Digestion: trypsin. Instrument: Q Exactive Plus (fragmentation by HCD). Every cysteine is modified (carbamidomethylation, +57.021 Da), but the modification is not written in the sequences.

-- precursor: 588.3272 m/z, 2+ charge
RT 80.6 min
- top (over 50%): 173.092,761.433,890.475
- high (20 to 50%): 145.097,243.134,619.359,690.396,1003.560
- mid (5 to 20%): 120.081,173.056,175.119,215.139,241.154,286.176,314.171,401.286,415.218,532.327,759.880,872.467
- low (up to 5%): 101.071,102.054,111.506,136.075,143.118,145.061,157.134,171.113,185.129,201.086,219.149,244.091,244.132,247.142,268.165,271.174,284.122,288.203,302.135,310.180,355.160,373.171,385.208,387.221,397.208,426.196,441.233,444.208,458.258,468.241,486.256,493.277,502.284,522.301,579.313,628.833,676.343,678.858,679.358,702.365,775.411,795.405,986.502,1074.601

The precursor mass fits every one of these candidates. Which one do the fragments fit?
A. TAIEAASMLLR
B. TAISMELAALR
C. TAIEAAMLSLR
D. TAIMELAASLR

Choice A, TAIEAASMLLR.

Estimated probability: 99%
Fragment ions: 175.119 = y1 | 288.203 = y2 | 401.286 = y3 | 532.327 = y4 | 619.359 = y5 | 310.180 = y5(2+) | 690.396 = y6 | 761.433 = y7 | 890.475 = y8 | 1003.560 = y9 | 502.284 = y9(2+) | 1074.601 = y10 | 173.092 = b2 | 286.176 = b3 | 415.218 = b4 | 486.256 = b5 | 271.174 = y2-NH3 | 872.467 = y8-H2O | 493.277 = y9-H2O(2+) | 268.165 = b3-H2O | 397.208 = b4-H2O | 468.241 = b5-H2O | 145.097 = a2 | 387.221 = a4 | 458.258 = a5 | 157.134 = int(AI-CO) | 185.129 = int(AI) | 201.086 = int(EA) | 215.139 = int(IE-CO) | 243.134 = int(IE) | 314.171 = int(AIE) | 385.208 = int(AIEA) | 102.054 = imm(E)